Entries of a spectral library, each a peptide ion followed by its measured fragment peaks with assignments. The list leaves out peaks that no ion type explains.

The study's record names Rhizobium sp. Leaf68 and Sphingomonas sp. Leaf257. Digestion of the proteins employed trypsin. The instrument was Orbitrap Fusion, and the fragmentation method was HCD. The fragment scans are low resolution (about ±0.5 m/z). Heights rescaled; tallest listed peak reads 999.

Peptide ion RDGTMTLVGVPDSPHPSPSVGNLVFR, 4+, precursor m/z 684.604
129.1: 48 = a1+
322.4: 45 = y2+
437.8: 46 = b8++
534.3: 84 = y4+
569.4: 46 = y16+++
621.6: 999 = y18+++ or b12++
644.3: 82 = b6-H2O+
655.5: 54 = y12++
662.3: 108 = b6+
665.0: 303 = b13++
704.1: 72 = y13++
747.6: 115 = y14++
775.4: 197 = b7+
776.4: 73 = b7+ 13C
782.1: 136 = b15++
853.7: 584 = y16++
931.7: 704 = y18++
988.6: 46 = y9+
Certainty: very high

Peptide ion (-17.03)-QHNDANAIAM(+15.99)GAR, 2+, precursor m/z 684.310
175.2: 395 = y1+
221.1: 591 = a2+
249.1: 595 = b2+
363.1: 398 = b3+
450.2: 210 = y4+
478.2: 999 = b4+
521.3: 681 = y5+
522.2: 218 = y5+ 13C
549.2: 454 = b5+
561.8: 304 = b11++
634.4: 436 = y6+
663.2: 343 = b6+
675.6: 450 = p-H2O++
705.5: 260 = y7+
734.3: 332 = b7+
819.4: 577 = y8+
890.5: 257 = y9+
Certainty: very high

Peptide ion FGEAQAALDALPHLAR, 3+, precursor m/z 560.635
120.1: 619 = imm. F
175.0: 170 = y1+
177.1: 213 = a2+
187.1: 98 = b2-H2O+
205.1: 281 = b2+
248.8: 92 = y4++
297.3: 244 = y5++
334.2: 143 = b3+
359.2: 273 = y3+
496.3: 125 = y4+
503.3: 135 = y9++
538.9: 88 = y10++
593.4: 999 = y5+
594.4: 222 = y5+ 13C
777.6: 142 = y7+
892.6: 214 = y8+
893.5: 98 = y8+ 13C
Certainty: very high

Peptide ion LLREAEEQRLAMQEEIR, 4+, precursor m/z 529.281
175.1: 272 = y1+
199.2: 149 = a2+
288.2: 303 = y2+
356.6: 123 = b6++
417.2: 199 = y3+
546.3: 395 = y4+
547.2: 141 = y4+ 13C
563.2: 239 = b9++
620.1: 191 = b10++
637.3: 115 = y10++
655.6: 999 = b11++
667.8: 167 = y16+++
674.4: 198 = y5+
720.8: 419 = b12++
785.0: 153 = b13++
Certainty: very high